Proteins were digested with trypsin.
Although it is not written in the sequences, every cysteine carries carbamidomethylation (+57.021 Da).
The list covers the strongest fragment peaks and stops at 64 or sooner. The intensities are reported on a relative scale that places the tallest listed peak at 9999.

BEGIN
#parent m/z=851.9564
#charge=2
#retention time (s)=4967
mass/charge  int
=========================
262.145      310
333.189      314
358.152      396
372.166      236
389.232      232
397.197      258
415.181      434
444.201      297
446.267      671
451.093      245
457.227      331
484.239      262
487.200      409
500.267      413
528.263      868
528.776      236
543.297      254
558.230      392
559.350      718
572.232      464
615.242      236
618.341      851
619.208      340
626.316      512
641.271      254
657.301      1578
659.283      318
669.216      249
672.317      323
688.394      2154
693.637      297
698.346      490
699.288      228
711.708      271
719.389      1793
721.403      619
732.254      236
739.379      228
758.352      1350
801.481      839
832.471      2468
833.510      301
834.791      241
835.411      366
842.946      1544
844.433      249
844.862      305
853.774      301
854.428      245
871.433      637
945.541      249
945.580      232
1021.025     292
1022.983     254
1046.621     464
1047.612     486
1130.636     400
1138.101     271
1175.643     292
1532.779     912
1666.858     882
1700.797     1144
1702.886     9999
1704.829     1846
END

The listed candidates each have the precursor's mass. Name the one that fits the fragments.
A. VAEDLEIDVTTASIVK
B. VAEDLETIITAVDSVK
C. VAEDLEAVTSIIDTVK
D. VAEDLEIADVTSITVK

B (VAEDLETIITAVDSVK). How many b and y ions match? 6 for A, 10 for B, 6 for C and 6 for D.

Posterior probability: 0.99
Peak annotations: 415.181 is b4, 487.200 is internal-EDLE, 500.267 is a5, 528.263 is b5, 618.341 is y6, 657.301 is b6, 719.389 is y7, 758.352 is b7, 832.471 is y8, 842.946 is precursor-H2O++, 871.433 is b8, 1175.643 is y11, 1532.779 is y14